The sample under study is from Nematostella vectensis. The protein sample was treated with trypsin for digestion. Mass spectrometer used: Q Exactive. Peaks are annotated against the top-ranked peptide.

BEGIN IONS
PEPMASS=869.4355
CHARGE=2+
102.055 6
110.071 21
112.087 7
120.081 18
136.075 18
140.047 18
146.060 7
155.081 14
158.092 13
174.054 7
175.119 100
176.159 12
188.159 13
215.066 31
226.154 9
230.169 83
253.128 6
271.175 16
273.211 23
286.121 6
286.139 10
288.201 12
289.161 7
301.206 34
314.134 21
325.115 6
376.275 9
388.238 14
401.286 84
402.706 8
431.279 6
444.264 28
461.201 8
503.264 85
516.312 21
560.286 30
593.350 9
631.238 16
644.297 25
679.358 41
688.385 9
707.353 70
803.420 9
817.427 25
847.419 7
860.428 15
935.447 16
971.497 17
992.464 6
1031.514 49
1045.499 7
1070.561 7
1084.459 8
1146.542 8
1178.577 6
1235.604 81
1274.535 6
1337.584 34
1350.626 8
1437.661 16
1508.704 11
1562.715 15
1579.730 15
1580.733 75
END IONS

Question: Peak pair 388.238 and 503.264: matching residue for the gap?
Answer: Gap: 115.026 | Match: aspartate (D) | Residue mass: 115.027

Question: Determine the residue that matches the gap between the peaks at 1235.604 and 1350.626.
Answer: The match is aspartate (D): gap 115.022, residue mass 115.027.

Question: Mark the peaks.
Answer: 175.119 -> y1 +R, 288.201 -> y2 +L, 401.286 -> y3 +L, 516.312 -> y4 +D, 803.420 -> y7 +GTE, 1031.514 -> y9 +PM, 1178.577 -> y10 +F, 1235.604 -> y11 +G, 1350.626 -> y12 +D, 1437.661 -> y13 +S, 301.206 -> b1 +[TMT6plex]-A, 388.238 -> b2 +S, 503.264 -> b3 +D, 560.286 -> b4 +G, 707.353 -> b5 +F, 935.447 -> b7 +PM, 992.464 -> b8 +G, 1337.584 -> b11 +TED, 158.092 -> y1-17, 271.175 -> y2-17, 273.211 -> a1, 679.358 -> a5, 860.428 -> parent-18^2, 286.121 -> int PMG, 631.238 -> int PMGTED, 102.055 -> Imm-E, 112.087 -> Imm-R-17, 120.081 -> Imm-F, 230.169 -> intact tag

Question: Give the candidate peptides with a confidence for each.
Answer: {"[TMT6plex]-ASDGFPMGTEDLLR": "very strong, 99%"}

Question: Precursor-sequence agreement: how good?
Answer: The error is -2.4 ppm, given a calculated m/z of 869.4376.

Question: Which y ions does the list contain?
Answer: y1, y2, y3, y4, y7, y9, y10, y11, y12 and y13.

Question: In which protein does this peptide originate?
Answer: MYND-type domain-containing protein (NEMVEDRAFT_v1g196111, A7RER7), residues 250 to 263.

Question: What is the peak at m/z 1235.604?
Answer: m/z 1235.604 is identified as y11, representing the last 11 residues (GFPMGTEDLLR), charge 1+.